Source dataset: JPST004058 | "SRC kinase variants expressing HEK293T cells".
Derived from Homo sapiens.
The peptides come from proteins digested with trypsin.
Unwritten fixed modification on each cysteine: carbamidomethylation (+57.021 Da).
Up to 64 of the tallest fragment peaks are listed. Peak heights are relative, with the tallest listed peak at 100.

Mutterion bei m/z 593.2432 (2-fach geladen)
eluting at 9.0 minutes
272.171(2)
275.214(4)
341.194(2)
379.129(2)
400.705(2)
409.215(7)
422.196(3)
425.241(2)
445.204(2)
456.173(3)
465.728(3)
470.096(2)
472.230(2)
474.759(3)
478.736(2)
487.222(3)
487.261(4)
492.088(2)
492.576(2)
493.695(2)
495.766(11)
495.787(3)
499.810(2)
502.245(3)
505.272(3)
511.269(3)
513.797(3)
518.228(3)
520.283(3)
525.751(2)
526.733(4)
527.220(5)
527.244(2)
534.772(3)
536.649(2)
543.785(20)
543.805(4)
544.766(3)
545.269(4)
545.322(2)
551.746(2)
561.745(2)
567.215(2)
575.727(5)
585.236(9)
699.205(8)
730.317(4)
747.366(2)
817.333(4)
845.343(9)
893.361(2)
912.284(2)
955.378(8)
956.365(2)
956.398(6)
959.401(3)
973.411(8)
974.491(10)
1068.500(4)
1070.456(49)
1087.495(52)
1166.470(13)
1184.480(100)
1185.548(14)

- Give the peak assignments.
  456.173: b_4
526.733: y_8-H2O++
527.220: y_8-NH3++
699.205: b_5
730.317: y_5
845.343: y_6
973.411: y_7
1070.456: y_8

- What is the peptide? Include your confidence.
  DPQDY(ph)PDKK
Reliability: very strong

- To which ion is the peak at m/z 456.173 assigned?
  The signal at m/z 456.173 corresponds to b_4, namely the first 4 residues (DPQD), charge 1+.

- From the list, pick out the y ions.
  y5, y6, y7 and y8.

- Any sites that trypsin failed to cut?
  1 (after K8).